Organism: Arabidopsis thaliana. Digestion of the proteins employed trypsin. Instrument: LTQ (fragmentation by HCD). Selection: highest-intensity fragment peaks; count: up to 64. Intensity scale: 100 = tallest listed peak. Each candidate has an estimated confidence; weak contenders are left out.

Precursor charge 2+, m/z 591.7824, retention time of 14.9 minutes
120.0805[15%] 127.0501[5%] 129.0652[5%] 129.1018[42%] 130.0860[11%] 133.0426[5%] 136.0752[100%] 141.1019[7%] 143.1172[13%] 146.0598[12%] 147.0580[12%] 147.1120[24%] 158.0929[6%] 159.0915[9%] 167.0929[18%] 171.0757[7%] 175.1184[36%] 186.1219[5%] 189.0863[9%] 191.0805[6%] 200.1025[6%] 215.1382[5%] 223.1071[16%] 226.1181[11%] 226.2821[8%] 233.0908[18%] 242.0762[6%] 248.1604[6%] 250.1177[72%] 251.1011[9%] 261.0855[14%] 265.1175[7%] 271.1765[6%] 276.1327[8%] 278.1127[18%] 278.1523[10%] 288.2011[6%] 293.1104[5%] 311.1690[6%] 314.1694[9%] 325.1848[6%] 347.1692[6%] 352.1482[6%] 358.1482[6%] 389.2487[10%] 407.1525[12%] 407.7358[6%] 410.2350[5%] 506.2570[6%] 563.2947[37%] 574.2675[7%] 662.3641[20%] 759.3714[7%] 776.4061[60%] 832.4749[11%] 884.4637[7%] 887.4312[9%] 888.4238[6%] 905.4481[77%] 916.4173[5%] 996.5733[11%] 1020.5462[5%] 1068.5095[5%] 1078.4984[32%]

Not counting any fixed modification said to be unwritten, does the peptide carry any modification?
Affirmative: propionamide on C6.

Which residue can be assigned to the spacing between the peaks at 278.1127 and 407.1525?
Delta = 129.0398; match: glutamate (E) (residue mass 129.0426).

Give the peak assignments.
m/z 175.12: y(1) +R
m/z 288.20: y(2) +L
m/z 389.25: y(3) +T
m/z 563.29: y(4) +C(+71.04)
m/z 662.36: y(5) +V
m/z 776.41: y(6) +N
m/z 905.45: y(7) +E
m/z 1068.51: y(8) +Y
m/z 278.11: b(2) +NY
m/z 407.15: b(3) +E
m/z 158.09: y(1)-NH3
m/z 271.18: y(2)-NH3
m/z 887.43: y(7)-H2O
m/z 888.42: y(7)-NH3
m/z 261.09: b(2)-NH3
m/z 250.12: a(2)
m/z 215.14: TL internal
m/z 265.12: YE-CO internal
m/z 293.11: YE internal
m/z 136.08: immonium Y

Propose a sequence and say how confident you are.
NYENVC(+71.04)TLR 90%